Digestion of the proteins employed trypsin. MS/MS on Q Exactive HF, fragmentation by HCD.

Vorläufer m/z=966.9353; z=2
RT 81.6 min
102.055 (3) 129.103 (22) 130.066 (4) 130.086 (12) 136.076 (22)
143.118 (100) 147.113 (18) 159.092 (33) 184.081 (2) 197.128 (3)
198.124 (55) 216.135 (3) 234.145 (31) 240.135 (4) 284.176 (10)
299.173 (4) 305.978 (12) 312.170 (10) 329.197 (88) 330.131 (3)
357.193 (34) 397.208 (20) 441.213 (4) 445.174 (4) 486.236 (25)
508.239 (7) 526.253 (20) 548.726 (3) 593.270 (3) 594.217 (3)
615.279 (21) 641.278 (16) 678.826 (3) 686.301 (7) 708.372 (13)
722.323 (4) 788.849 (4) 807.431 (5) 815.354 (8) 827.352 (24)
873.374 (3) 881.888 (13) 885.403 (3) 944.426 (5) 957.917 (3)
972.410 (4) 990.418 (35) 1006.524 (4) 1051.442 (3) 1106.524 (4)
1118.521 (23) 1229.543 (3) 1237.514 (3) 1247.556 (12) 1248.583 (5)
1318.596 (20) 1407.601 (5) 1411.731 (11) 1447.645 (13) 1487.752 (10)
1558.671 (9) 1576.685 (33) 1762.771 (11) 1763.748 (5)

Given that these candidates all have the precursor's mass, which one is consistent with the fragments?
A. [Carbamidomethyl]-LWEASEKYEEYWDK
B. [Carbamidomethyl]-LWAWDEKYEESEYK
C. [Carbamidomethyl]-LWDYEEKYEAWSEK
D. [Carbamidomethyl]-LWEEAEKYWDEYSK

D; [Carbamidomethyl]-LWEEAEKYWDEYSK. How many b and y ions does each candidate match? 8 for A, 8 for B, 6 for C and 22 for D.

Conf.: 0.85
Interpreted peaks: {"102.055": "imm. E", "129.103": "y1-H2O", "130.086": "y1-NH3", "136.076": "imm. Y", "143.118": "a1", "147.113": "y1", "159.092": "imm. W", "216.135": "y2-H2O", "234.145": "y2", "329.197": "a2", "330.131": "internal EEA", "357.193": "b2", "397.208": "y3", "445.174": "internal WEE", "486.236": "b3", "508.239": "y4-H2O", "526.253": "y4", "593.270": "internal KYWD", "594.217": "internal YWDE", "615.279": "b4", "641.278": "y5", "686.301": "b5", "788.849": "y12 2+", "815.354": "b6", "827.352": "y6", "873.374": "y13-NH3 2+", "881.888": "y13 2+", "957.917": "precursor-H2O 2+", "972.410": "y7-H2O", "990.418": "y7", "1106.524": "b8", "1118.521": "y8", "1229.543": "y9-H2O", "1247.556": "y9", "1318.596": "y10", "1407.601": "b10", "1447.645": "y11", "1558.671": "y12-H2O", "1576.685": "y12", "1762.771": "y13"}